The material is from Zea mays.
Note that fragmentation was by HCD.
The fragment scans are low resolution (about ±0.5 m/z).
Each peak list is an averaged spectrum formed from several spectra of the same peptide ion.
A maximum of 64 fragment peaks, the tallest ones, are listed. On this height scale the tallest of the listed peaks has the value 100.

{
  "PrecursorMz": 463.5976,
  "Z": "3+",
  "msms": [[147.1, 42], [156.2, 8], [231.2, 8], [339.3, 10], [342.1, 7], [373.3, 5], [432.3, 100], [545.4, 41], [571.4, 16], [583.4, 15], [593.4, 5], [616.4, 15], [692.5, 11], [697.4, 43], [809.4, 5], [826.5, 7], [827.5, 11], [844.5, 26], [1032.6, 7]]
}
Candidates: {"DLKPENFLLATK": 0.99}
PTMs: none | Formula: C64H105N15O19 | Calculated mass: 1387.7711 Da | Share of listed intensity explained: 88% | Bonds covered: 7 of 11 | Order taken from the database: D1-K3, P4-E5, L9-A10
Peak identities:
147.1  y1
432.3  y4
545.4  y5
692.5  y6
1032.6  y9
583.4  b5
697.4  b6
844.5  b7
571.4  b10^2
231.2  y2-NH3
339.3  b3-H2O
826.5  b7-H2O
827.5  b7-NH3